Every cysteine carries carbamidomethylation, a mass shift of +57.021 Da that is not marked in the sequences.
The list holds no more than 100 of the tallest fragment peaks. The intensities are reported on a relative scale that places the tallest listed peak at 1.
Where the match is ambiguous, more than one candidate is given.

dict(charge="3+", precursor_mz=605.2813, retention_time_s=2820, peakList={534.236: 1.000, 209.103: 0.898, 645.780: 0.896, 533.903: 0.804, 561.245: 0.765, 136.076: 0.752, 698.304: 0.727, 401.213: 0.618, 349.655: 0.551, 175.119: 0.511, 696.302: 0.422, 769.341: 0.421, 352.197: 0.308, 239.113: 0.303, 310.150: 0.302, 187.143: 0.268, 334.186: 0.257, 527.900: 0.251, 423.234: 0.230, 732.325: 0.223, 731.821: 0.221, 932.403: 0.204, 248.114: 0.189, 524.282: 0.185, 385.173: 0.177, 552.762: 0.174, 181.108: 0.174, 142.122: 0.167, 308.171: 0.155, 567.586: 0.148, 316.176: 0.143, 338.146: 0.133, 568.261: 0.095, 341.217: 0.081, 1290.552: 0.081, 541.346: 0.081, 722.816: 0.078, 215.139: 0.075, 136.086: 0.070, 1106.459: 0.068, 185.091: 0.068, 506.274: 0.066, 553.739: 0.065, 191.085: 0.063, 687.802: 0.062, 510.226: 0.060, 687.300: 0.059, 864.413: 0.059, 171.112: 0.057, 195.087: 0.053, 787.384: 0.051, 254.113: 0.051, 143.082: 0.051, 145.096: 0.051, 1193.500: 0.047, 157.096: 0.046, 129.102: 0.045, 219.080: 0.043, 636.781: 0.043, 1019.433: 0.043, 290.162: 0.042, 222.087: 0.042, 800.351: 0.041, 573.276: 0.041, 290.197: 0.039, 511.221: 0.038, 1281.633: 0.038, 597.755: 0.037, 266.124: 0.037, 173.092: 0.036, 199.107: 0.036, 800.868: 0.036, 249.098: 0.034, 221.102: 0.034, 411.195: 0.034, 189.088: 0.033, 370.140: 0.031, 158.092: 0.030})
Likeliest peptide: ITHATPSSSYAHCPER
Probability: 99%
Modifications: only the fixed ones; Elemental formula: C76H116N24O26S; Calculated monoisotopic mass: 1812.8213 Da; Share of listed intensity explained: 84%; Protein match: Alkaline phosphatase (TRIADDRAFT_22012, B3RR73); Location: 132-147; Precursor neutral mass: 1812.822 Da; Stretches of unproven order: P14-E15
Identified fragments: 136.076 [imm Y] | 145.096 [internal-AT-CO] | 157.096 [internal-PS-CO] | 158.092 [y1-NH3] | 171.112 [internal-TP-CO] | 173.092 [internal-AT] | 175.119 [y1] | 181.108 [internal-HA-CO] | 185.091 [internal-PS] | 187.143 [a2] | 199.107 [internal-TP] | 209.103 [internal-HA] | 215.139 [b2] | 221.102 [internal-TH-H2O] | 239.113 [internal-TH] | 310.150 [internal-THA] | 334.186 [b3-H2O] | 349.655 [y5²⁺] | 352.197 [b3] | 385.173 [y6²⁺] | 401.213 [y3] | 411.195 [internal-THAT] | 423.234 [b4] | 506.274 [b5-H2O] | 510.226 [y8²⁺] | 524.282 [b5] | 533.903 [y14³⁺] | 534.236 [y14³⁺ iso1] | 553.739 [y9²⁺] | 561.245 [y4] | 567.586 [y15³⁺] | 645.780 [y11²⁺] | 687.300 [y12-H2O²⁺] | 687.802 [y12-H2O²⁺ iso1] | 696.302 [y12²⁺] | 698.304 [y5] | 722.816 [y13-H2O²⁺] | 731.821 [y13²⁺] | 732.325 [y13²⁺ iso1] | 769.341 [y6] | 800.351 [y14²⁺] | 864.413 [b9-H2O] | 932.403 [y7] | 1019.433 [y8] | 1106.459 [y9] | 1193.500 [y10] | 1290.552 [y11]

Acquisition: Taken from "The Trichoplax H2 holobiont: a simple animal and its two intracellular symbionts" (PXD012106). The sample was prepared from Trichoplax sp. H2. The sample: material: whole animals. The digesting enzyme was trypsin. Recorded with HCD fragmentation (instrument: Q Exactive).